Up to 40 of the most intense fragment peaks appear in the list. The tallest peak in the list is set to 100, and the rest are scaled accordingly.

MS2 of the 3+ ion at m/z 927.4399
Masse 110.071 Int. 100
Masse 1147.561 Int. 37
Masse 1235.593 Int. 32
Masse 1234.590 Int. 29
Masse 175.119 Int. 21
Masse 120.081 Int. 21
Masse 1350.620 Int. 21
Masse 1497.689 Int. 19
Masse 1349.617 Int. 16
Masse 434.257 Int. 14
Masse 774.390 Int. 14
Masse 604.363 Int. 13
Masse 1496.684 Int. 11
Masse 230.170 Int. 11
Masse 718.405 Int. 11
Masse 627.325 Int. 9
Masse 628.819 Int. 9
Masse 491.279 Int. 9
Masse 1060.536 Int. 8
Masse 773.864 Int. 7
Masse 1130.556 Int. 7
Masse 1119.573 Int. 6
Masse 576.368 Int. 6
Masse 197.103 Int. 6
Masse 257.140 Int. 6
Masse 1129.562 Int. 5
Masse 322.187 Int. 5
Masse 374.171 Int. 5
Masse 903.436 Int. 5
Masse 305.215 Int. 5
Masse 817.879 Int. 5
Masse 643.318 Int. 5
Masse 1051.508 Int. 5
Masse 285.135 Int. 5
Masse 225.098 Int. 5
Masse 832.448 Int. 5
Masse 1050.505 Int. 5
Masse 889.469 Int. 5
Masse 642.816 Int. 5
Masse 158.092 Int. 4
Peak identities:
175.119,y1
322.187,y2
627.325,y5
774.390,y6
903.436,y7
1050.505,y8
1234.590,y10
1349.617,y11
1496.684,y12
434.257,b1
491.279,b2
604.363,b3
718.405,b4
832.448,b6
889.469,b7
1060.536,b10
1147.561,b11
642.816,b12++
773.864,b14++
158.092,y1-NH3
1129.562,b11-H2O
576.368,a3
1119.573,a11
197.103,int. SH-CO
225.098,int. SH
257.140,int. HF-CO
285.135,int. HF
374.171,int. PFE
110.071,immonium H
120.081,immonium F
305.215,intact tag
643.318,b12++ isotope
1051.508,y8 isotope
1130.556,b11-H2O isotope
1235.593,y10 isotope
1350.620,y11 isotope
1497.689,y12 isotope
Call: [TMTpro]-EGLNGGGGGGSHFDSPFEFGFTFR
Assignment confidence: very high
Calculated mass: 2779.2951 Da; Error: +1.0 ppm; Cleavages seen: 17 of 23; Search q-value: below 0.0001; Organism: Homo sapiens; Measured neutral mass: 2779.298 Da

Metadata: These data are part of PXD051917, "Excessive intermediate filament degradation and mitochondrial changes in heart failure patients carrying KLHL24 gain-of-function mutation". Species: Homo sapiens. For digestion, trypsin was used. MS/MS on Orbitrap Exploris 480, fragmentation by HCD.